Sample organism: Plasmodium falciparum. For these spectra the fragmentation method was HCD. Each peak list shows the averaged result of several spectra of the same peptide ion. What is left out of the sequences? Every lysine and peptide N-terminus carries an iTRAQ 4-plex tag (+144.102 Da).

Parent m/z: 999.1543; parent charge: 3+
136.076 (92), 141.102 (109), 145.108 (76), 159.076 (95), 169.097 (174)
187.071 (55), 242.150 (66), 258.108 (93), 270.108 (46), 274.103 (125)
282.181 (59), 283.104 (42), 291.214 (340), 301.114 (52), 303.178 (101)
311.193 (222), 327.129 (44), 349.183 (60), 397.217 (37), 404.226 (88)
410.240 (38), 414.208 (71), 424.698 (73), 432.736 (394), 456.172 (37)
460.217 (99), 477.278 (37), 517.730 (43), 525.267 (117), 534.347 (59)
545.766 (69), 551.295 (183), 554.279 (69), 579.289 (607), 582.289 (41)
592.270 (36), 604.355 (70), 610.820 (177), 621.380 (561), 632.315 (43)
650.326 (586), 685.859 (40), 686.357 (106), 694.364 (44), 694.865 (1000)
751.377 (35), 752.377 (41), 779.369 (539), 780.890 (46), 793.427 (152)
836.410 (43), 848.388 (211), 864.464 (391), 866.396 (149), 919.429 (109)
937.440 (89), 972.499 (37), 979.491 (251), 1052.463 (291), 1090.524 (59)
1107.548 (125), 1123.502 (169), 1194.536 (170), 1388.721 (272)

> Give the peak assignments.
  291.214 y1 +K
  534.347 y3 +SR
  621.380 y4 +S
  311.193 y4(2+)
  793.427 y6 +GD
  397.217 y6(2+)
  864.464 y7 +A
  432.736 y7(2+)
  979.491 y8 +D
  1107.548 y9 +Q
  554.279 y9(2+)
  610.820 y10(2+) +L
  1388.721 y12 +PA
  694.865 y12(2+)
  752.377 y13(2+) +D
  780.890 y14(2+) +G
  972.499 y18(2+)
  303.178 b2 +GT
  579.289 b4 +EF
  650.326 b5 +A
  779.369 b6 +E
  866.396 b7 +S
  937.440 b8 +A
  1052.463 b9 +D
  1123.502 b10 +A
  1194.536 b11 +A
  604.355 y4-NH3
  1090.524 y9-NH3
  545.766 y9-NH3(2+)
  685.859 y12-H2O(2+)
  686.357 y12-NH3(2+)
  836.410 y15-NH3(2+)
  414.208 b3-H2O
  632.315 b5-H2O
  848.388 b7-H2O
  919.429 b8-H2O
  404.226 a3
  551.295 a4
  751.377 a6
  141.102 PA-CO internal
  159.076 SA internal
  169.097 PA internal
  187.071 AD internal
  242.150 LQ internal
  258.108 ADA internal
  270.108 GDP internal
  274.103 SAD internal
  282.181 PAL internal
  301.114 QGD internal
  410.240 PALQ internal
  525.267 PALQD internal
  145.108 cleaved tag

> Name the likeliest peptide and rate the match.
1) GTEFAESADAALQGDPALQDAGDSSRK, high, 99%

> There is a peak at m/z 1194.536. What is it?
You are looking at b11 at m/z 1194.536, which corresponds to the first 11 residues (GTEFAESADAA), charge 1+.